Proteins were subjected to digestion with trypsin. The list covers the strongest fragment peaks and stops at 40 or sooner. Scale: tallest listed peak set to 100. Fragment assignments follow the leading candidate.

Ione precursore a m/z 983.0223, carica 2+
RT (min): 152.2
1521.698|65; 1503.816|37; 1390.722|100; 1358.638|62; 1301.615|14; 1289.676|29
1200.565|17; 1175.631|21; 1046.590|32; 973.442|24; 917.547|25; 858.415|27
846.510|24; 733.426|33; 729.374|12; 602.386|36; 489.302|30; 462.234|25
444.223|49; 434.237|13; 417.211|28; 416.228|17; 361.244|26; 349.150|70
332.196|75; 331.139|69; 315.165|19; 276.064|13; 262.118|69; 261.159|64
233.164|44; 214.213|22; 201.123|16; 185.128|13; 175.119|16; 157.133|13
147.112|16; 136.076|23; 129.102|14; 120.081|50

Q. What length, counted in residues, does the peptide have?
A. A total of 17 residues.

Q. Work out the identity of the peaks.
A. y1 +K = 147.11, y3 +TL = 361.24, y4 +Q = 489.30, y5 +L = 602.39, y6 +M = 733.43, y7 +L = 846.51, y8 +A = 917.55, y9 +E = 1046.59, y10 +E = 1175.63, y11 +N = 1289.68, y12 +T = 1390.72, y13 +I = 1503.82, b2 +FN = 262.12, b3 +S = 349.15, b4 +L = 462.23, y1-H2O = 129.10, b3-H2O = 331.14, b4-H2O = 444.22, a4 = 434.24, internal AL-CO = 157.13, internal AL = 185.13, internal SL = 201.12, internal NSL = 315.17, imm F = 120.08

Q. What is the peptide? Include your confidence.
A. FNSLITNEEALMLQTLK, confident, 99%

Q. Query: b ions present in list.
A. b2, b3 and b4.